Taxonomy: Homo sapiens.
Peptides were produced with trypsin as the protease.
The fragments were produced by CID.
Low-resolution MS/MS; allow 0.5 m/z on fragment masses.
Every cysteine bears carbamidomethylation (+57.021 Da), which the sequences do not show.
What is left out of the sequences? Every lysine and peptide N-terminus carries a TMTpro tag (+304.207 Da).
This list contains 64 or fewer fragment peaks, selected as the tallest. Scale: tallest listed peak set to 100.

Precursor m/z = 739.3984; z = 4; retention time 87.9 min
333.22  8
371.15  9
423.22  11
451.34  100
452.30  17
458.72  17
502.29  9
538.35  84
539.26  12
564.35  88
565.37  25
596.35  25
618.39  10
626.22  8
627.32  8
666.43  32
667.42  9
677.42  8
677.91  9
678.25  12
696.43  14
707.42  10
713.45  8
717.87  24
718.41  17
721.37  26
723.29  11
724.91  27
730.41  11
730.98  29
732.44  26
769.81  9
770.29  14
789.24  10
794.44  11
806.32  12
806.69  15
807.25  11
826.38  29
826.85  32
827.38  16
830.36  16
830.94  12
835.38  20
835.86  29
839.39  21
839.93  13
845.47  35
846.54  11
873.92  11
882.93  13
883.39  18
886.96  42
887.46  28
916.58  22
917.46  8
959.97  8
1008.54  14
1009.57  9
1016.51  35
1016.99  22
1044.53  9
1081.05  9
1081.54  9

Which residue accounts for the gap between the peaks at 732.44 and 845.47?
The interval measures 113.03 and matches leucine or isoleucine (L/I), residue mass 113.08.

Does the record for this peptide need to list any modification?
Yes, it has oxidation on M8.

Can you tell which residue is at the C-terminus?
K, lysine.

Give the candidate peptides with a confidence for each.
EALNLAQM[+15.9949]QEQTLQLEQQSK
Probability: 99%

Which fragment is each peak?
  451.34 y1
  538.35 y2
  666.43 y3
  794.44 y4
  618.39 b3
  732.44 b4
  845.47 b5
  916.58 b6
  1044.53 b7
  724.91 b10(2+)
  839.39 b12(2+)
  959.97 b14(2+)
  1016.51 b15(2+)
  1081.05 b16(2+)
  886.96 b13-H2O(2+)
  452.30 y1 13C
  539.26 y2 13C
  667.42 y3 13C
  846.54 b5 13C
  917.46 b6 13C

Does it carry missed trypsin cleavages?
Missed cleavages: none.

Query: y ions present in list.
y1, y2, y3 and y4.

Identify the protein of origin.
ATPase family AAA domain-containing protein 3B (ATAD3B, Q5T9A4), residues 73 to 92.